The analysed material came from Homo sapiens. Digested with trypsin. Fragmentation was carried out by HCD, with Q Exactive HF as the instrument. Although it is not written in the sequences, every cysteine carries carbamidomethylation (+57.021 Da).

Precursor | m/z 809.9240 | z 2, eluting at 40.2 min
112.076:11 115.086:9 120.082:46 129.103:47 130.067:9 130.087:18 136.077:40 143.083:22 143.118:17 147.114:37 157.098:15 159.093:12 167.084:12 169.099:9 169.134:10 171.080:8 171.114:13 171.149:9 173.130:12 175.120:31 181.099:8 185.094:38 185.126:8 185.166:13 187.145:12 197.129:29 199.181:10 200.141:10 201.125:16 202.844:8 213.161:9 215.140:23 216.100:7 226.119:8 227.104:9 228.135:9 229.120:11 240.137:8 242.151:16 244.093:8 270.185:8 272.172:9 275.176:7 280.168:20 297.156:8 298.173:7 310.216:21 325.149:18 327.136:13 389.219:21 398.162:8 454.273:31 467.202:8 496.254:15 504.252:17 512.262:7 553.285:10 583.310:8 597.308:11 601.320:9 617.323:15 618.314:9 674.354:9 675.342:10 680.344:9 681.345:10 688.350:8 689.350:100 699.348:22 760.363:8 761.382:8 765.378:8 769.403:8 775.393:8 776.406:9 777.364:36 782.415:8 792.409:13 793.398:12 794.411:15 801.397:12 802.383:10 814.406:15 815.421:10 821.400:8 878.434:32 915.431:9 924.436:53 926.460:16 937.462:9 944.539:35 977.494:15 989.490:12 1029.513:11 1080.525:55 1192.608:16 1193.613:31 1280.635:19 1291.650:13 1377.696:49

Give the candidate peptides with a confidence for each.
AAVPSIK[+27.9949]FCLDNGAK (probable)

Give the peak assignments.
y12++ (689.350); y9 (1080.525); y8 (924.436); y12 (1377.696); y1-H2O (129.103); imm F (120.082); y1 (147.114); y7 (777.364); internal-PSIK[+27.9949] (454.273); y10 (1193.613); b2 (143.083); y4 (389.219); y11 (1280.635); y1-NH3 (130.087); y5 (504.252); y2-NH3 (201.125); b3 (242.151); y6 (617.323); y10++ (597.308); y2-H2O (200.141); y12-H2O++ (680.344); a2 (115.086); y3 (275.176)

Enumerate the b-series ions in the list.
b2 and b3.

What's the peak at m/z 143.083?
m/z 143.083 is identified as b2, representing the first 2 residues (AA), charge 1+.

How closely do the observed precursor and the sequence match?
Calc. m/z 809.9165, error +9.2 ppm.

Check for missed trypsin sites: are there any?
None present.